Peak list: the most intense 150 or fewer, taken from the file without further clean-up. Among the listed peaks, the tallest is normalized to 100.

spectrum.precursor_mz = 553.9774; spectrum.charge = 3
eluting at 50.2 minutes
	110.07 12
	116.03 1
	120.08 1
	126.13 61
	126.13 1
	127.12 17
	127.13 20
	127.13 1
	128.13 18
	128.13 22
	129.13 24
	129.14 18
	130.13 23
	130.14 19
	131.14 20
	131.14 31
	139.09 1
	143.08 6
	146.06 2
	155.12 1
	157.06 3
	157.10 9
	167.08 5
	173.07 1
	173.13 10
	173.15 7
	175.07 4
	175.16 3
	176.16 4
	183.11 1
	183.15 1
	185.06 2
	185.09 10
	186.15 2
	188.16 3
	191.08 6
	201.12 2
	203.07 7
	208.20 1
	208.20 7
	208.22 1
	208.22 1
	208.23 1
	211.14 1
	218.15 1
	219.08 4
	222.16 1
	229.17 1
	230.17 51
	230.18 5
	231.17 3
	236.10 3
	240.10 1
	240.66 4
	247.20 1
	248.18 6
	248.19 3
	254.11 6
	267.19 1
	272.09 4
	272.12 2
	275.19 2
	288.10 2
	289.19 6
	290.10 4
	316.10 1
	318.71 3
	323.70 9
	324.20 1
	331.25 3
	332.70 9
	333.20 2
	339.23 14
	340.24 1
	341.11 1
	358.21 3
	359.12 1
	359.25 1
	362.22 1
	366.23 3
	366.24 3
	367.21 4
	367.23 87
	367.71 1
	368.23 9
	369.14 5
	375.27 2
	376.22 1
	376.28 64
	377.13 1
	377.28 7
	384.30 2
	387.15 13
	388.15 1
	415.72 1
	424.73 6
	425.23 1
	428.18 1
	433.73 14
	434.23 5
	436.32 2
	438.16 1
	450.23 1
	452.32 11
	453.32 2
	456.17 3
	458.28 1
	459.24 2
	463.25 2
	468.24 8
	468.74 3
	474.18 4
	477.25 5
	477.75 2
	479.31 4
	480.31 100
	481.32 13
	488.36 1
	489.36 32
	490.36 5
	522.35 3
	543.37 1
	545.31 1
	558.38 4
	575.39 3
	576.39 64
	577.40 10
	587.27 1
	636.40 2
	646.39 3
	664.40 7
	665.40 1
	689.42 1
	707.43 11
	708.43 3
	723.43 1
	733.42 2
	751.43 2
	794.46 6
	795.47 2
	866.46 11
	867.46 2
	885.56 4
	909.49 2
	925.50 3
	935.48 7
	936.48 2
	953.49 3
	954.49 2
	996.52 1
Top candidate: [+229.1629]-HLPSSDSMSLK[+229.1629]
Certainty: 99%
Competing matches: -
Modified residues: a TMT 6/10/11-plex tag on the N-terminus and a TMT 6/10/11-plex tag on K11
Chemical formula: C66[13C]8H124N16[15N]2O22S
Mass error: +2.2 ppm
Bond coverage: 10 of 10
Residues the ladder does not order: none
Identified fragments: y1 376.28; y2 489.36; y3 576.39; y4 707.43; y5 794.46; y6 909.49; y7 996.52; b1 367.23; b2 480.31; b2^2 240.66; b3^2 289.19; b4 664.40; b4^2 332.70; b5 751.43; b5^2 376.22; b6 866.46; b6^2 433.73; b7 953.49; b7^2 477.25; y1-NH3 359.25; y3-H2O 558.38; y4-H2O 689.42; b4-H2O 646.39; b4-H2O^2 323.70; b5-H2O 733.42; b5-H2O^2 367.21; b6-H2O^2 424.73; b7-H2O 935.48; b7-H2O^2 468.24; a1 339.23; a2 452.32; a4 636.40; a5 723.43; a7 925.50; internal-SS-H2O 157.06; internal-PS-CO 157.10; internal-PS-H2O 167.08; internal-SL-CO 173.13; internal-SS 175.07; internal-SL-H2O 183.11; internal-LP-CO 183.15; internal-SD-H2O 185.06; internal-PS 185.09; internal-SM-CO 191.08; internal-SL 201.12; internal-SD 203.07; internal-LP 211.14; internal-SM 219.08; internal-PSS-H2O 254.11; internal-SSD-H2O 272.09; internal-PSS 272.12; internal-SSD 290.10; internal-SSDS 377.13; internal-PSSD 387.15; internal-PSSDS 474.18; immonium H 110.07; whole tag 230.17; reporter 126.13; reporter 126.13; reporter 127.12; reporter 127.13; reporter 127.13; reporter 128.13; reporter 128.13; reporter 129.13; reporter 129.14; reporter 130.13; reporter 130.14; reporter 131.14; reporter 131.14; whole tag iso1 231.17; b4-H2O^2 iso1 324.20; b4^2 iso1 333.20; a1 iso1 340.24; b5-H2O^2 iso1 367.71; b1 iso1 368.23; y1 iso1 377.28; internal-PSSD iso1 388.15; b6-H2O^2 iso1 425.23; b6^2 iso1 434.23; a2 iso1 453.32; b7-H2O^2 iso1 468.74; b7^2 iso1 477.75; b2 iso1 481.32; y2 iso1 490.36; y3 iso1 577.40; b4 iso1 665.40; y4 iso1 708.43; y5 iso1 795.47; b6 iso1 867.46; b7-H2O iso1 936.48; b7 iso1 954.49

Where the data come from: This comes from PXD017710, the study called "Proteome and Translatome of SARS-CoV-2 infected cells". The origin of the sample is Homo sapiens. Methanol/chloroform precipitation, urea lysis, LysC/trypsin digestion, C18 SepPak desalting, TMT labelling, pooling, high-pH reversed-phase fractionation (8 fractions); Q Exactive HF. Digestion enzyme: trypsin. Spectra were acquired by HCD fragmentation; the instrument was Q Exactive HF.